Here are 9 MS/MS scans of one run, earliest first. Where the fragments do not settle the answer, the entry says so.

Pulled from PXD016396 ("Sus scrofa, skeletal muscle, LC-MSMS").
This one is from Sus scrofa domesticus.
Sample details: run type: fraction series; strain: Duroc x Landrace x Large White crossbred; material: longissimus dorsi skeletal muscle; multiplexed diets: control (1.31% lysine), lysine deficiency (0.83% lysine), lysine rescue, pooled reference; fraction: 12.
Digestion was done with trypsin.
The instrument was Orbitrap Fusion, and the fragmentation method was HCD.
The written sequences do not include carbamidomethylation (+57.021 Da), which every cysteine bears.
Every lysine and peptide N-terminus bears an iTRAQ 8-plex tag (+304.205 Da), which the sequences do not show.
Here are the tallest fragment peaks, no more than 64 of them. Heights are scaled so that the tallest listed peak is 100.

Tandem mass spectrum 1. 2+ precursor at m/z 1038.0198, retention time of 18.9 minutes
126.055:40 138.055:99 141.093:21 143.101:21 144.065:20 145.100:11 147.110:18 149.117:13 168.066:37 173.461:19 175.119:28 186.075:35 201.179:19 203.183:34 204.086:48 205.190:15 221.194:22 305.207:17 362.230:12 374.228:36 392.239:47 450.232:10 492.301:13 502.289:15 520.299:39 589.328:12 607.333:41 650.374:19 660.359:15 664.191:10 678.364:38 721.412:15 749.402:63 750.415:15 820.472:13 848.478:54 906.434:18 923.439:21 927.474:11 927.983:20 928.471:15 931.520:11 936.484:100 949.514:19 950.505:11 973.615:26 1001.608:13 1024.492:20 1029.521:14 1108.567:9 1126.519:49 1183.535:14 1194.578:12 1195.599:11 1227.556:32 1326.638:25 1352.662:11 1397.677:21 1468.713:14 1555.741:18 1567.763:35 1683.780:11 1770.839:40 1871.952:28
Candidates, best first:
1) SQSAAVTPSSTTSSTR, carrying O-linked sugar of composition HexNAc1 (+203.079 Da) at an undetermined site	very likely, 90%
Precursor neutral mass: 2074.025 Da
Interpreted peaks:
138.055	ox HexNAc fragment
144.065	ox HexNAc fragment
168.066	ox HexNAc-2H2O
175.119	y1
186.075	ox HexNAc-H2O
204.086	ox HexNAc
392.239	b1
450.232	y4
492.301	a2
502.289	b2-H2O
520.299	b2
589.328	b3-H2O
607.333	b3
650.374	a4
660.359	b4-H2O
678.364	b4
721.412	a5
749.402	b5
848.478	b6
923.439	y9
931.520	b7-H2O
936.484	Y0++
949.514	b7
1024.492	y10
1194.578	y12
1352.662	y14
1871.952	Y0

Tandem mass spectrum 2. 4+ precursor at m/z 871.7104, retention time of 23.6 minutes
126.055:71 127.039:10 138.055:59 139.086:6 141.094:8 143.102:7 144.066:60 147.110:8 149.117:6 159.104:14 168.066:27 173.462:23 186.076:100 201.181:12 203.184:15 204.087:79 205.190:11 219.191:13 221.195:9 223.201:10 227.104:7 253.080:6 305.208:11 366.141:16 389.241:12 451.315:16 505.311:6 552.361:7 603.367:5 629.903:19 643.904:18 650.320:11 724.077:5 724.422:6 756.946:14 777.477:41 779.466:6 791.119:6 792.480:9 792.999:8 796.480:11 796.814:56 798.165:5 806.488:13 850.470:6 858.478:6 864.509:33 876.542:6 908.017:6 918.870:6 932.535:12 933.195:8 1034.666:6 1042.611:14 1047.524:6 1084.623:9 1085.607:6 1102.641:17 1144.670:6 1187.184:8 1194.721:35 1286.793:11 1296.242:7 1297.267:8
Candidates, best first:
1) LKTTPHPEVPQTK plus O-linked sugar of composition HexNAc3Hex3 (+1095.397 Da), site not determined	very likely, 90%
Precursor neutral mass: 3482.812 Da
Interpreted peaks:
138.055	ox HexNAc fragment
144.066	ox HexNAc fragment
168.066	ox HexNAc-2H2O
186.076	ox HexNAc-H2O
204.087	ox HexNAc
227.104	int PE
366.141	ox HexHexNAc
389.241	y4++
451.315	y1
552.361	y2
643.904	b6++
756.946	b8++
777.477	y4
796.814	Y0+++
806.488	b9++
864.509	Y1+++
876.542	y5
1034.666	b4-H2O
1084.623	y7-H2O
1085.607	y7-NH3
1102.641	y7
1194.721	Y0++
1286.793	b6
1296.242	Y1++

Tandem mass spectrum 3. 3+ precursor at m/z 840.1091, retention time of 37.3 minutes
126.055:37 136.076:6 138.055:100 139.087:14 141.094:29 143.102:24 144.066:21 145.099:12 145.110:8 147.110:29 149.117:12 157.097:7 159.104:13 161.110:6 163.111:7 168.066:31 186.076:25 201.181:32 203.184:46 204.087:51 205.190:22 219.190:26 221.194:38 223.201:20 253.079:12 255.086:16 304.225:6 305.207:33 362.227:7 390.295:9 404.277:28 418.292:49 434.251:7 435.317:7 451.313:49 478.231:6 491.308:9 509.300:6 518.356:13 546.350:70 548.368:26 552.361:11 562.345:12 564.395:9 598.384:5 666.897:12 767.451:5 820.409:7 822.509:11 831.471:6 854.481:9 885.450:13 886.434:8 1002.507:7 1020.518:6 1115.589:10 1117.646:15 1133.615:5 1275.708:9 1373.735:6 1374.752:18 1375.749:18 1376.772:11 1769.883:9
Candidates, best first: not identified
Precursor neutral mass: 2517.305 Da

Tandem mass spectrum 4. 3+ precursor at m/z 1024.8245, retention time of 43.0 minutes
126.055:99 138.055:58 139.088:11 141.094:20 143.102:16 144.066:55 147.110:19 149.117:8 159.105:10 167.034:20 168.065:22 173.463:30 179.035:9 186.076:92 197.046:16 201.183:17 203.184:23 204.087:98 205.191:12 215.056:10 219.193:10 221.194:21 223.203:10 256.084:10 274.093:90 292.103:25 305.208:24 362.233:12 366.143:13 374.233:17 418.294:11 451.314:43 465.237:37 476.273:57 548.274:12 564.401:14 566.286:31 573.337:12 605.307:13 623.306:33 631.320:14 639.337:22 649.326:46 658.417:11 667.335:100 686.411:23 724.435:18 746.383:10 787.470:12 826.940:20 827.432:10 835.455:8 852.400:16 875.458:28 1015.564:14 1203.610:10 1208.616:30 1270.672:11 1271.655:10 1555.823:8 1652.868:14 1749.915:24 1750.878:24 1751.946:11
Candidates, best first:
1) CTTPPPTSGPTYQCLK with O-linked sugar of composition HexNAc1Hex1NeuAc1 (+656.228 Da) (unlocalised)	very likely, 90%
Precursor neutral mass: 3071.452 Da
Interpreted peaks:
138.055	ox HexNAc fragment
144.066	ox HexNAc fragment
168.065	ox HexNAc-2H2O
186.076	ox HexNAc-H2O
204.087	ox HexNAc
274.093	ox NeuAc-H2O
292.103	ox NeuAc
366.143	ox HexHexNAc
451.314	y1
465.237	b1
548.274	b2-H2O
564.401	y2
566.286	b2
639.337	a3
649.326	b3-H2O
667.335	b3
724.435	y3
746.383	b4-H2O
826.940	y12++
835.455	y4-NH3
875.458	y13++
1015.564	y5
1203.610	b9
1208.616	Y0++
1270.672	y8
1555.823	y11
1652.868	y12
1749.915	y13

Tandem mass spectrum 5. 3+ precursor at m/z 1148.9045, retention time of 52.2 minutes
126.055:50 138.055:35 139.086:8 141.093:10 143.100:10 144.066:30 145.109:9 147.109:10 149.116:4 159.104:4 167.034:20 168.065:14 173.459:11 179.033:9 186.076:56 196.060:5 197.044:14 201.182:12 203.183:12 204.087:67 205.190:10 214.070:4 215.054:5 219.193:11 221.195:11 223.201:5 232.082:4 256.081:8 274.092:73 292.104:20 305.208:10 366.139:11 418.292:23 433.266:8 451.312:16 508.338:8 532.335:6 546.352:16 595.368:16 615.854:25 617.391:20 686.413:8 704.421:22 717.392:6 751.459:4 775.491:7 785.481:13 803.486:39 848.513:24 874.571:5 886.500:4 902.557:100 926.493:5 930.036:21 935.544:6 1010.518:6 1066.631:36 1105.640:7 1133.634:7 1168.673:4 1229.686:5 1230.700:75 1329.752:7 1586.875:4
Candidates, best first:
1) LQASVVPPTSPGVSGK + O-linked sugar of composition HexNAc2Hex2NeuAc2 (+1312.455 Da) (site open)	very likely, 90%
Precursor neutral mass: 3443.692 Da
Interpreted peaks:
138.055	ox HexNAc fragment
144.066	ox HexNAc fragment
168.065	ox HexNAc-2H2O
186.076	ox HexNAc-H2O
204.087	ox HexNAc
274.092	ox NeuAc-H2O
292.104	ox NeuAc
366.139	ox HexHexNAc
418.292	b1
451.312	y1
508.338	y2
546.352	b2
595.368	y3
615.854	y10++
617.391	b3
686.413	b4-H2O
704.421	b4
751.459	y5
775.491	a5
785.481	b5-H2O
803.486	b5
848.513	y6
902.557	b6
935.544	y7
1066.631	Y0++
1133.634	y9
1230.700	y10
1329.752	y11
1586.875	y14

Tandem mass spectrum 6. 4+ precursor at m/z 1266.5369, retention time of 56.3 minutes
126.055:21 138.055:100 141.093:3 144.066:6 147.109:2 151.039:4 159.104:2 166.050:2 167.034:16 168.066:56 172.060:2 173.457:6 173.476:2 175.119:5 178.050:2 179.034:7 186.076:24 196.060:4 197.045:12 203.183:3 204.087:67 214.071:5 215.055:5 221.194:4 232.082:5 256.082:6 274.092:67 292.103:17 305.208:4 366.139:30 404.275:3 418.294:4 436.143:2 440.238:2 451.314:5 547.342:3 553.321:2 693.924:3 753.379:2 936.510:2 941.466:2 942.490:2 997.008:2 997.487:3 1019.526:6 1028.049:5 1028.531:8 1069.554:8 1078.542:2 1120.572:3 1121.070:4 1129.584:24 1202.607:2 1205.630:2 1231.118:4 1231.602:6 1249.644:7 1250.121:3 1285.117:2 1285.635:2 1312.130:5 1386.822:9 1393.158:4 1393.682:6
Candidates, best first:
1) LTCALN[+3007.0580]HSATEIAGHR selected as M+1	very likely, 90%
Protein: Basigin (BSG, A0A0B8RT65); Protein's organism: Sus scrofa; Precursor neutral mass: 5062.118 Da (M+1 peak)
Interpreted peaks:
138.055	ox HexNAc fragment
144.066	ox HexNAc fragment
168.066	ox HexNAc-2H2O
175.119	y1
186.076	ox HexNAc-H2O
204.087	ox HexNAc
274.092	ox NeuAc-H2O
292.103	ox NeuAc
366.139	ox HexHexNAc
418.294	b1
440.238	y4
553.321	y5
1028.049	Y0++
1078.542	y10
1129.584	Y1++
1202.607	Y1+Fuc++
1231.118	Y2++
1393.158	Y4++

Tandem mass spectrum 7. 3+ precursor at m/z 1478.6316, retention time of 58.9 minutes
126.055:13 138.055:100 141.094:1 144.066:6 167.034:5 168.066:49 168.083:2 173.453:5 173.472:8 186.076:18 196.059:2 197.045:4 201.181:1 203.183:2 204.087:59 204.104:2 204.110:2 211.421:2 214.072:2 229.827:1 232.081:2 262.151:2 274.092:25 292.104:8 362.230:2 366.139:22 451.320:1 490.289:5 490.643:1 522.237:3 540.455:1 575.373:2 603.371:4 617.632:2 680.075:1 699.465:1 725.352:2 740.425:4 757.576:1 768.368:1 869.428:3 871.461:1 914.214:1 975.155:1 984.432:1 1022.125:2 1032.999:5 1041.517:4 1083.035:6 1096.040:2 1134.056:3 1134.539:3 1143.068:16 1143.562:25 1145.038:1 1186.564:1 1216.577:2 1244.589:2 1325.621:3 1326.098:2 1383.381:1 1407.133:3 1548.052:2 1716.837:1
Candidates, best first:
1) GQLHMENVTFVMESR carrying about 2352 Da of N-glycan of unsettled composition	very likely, 90%
Precursor neutral mass: 4432.873 Da
Interpreted peaks:
138.055	ox HexNAc fragment
144.066	ox HexNAc fragment
168.066	ox HexNAc-2H2O
186.076	ox HexNAc-H2O
204.087	ox HexNAc
262.151	y2
274.092	ox NeuAc-H2O
292.104	ox NeuAc
362.230	b1
366.139	ox HexHexNAc
490.289	b2
522.237	y4
575.373	a3
603.371	b3
740.425	b4
768.368	y6
869.428	y7
871.461	b5
1041.517	Y0++
1143.068	Y1++
1143.562	Y1++ 13C
1244.589	Y2++
1325.621	Y3++

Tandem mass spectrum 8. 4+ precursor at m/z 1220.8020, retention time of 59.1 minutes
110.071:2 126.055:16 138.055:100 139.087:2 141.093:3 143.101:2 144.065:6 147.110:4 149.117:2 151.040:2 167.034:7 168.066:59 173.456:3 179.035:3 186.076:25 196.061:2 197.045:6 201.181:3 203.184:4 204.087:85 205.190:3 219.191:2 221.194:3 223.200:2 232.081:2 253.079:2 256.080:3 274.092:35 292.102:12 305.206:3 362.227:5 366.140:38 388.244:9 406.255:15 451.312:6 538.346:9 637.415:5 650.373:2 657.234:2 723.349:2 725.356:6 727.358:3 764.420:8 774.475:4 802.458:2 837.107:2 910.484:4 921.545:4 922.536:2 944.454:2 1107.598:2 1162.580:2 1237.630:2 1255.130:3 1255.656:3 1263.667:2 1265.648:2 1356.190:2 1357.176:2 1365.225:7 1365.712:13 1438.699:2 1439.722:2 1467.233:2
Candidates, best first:
1) TPFNPNLTTEADFHVSK plus an N-glycan near 2353 Da; its composition is open, taking the precursor as the M+1 isotope peak	very likely, 90%
Precursor neutral mass: 4879.179 Da
Interpreted peaks:
110.071	imm. H
138.055	ox HexNAc fragment
144.065	ox HexNAc fragment
168.066	ox HexNAc-2H2O
186.076	ox HexNAc-H2O
204.087	ox HexNAc
366.140	ox HexHexNAc
406.255	b1
451.312	y1
538.346	y2
637.415	y3
650.373	b3
764.420	b4
774.475	y4
910.484	Y1+++
921.545	y5
1107.598	y7
1263.667	Y0++
1365.225	Y1++

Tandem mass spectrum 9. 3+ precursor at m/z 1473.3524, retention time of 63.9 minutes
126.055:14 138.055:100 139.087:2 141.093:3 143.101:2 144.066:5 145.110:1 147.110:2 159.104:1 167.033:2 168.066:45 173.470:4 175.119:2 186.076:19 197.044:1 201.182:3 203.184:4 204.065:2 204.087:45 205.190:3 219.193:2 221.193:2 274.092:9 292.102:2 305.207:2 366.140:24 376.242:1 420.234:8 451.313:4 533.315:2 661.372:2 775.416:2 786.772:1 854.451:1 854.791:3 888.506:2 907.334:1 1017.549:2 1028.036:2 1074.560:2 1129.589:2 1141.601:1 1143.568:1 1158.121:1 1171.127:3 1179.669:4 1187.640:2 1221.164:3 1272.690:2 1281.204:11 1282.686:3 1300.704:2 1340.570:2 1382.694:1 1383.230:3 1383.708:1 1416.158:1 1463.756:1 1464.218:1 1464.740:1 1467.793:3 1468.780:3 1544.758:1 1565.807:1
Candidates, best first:
1) DLQNLEGILHQVENK with an N-glycan of about 2060 Da, composition not settled	very likely, 90%
Precursor neutral mass: 4417.035 Da
Interpreted peaks:
138.055	ox HexNAc fragment
144.066	ox HexNAc fragment
168.066	ox HexNAc-2H2O
186.076	ox HexNAc-H2O
204.087	ox HexNAc
274.092	ox NeuAc-H2O
292.102	ox NeuAc
305.207	tag ion
366.140	ox HexHexNAc
420.234	b1
451.313	y1
533.315	b2
661.372	b3
775.416	b4
786.772	Y0+++
888.506	b5
1017.549	b6
1074.560	b7
1187.640	b8
1281.204	Y1++
1463.756	Y3++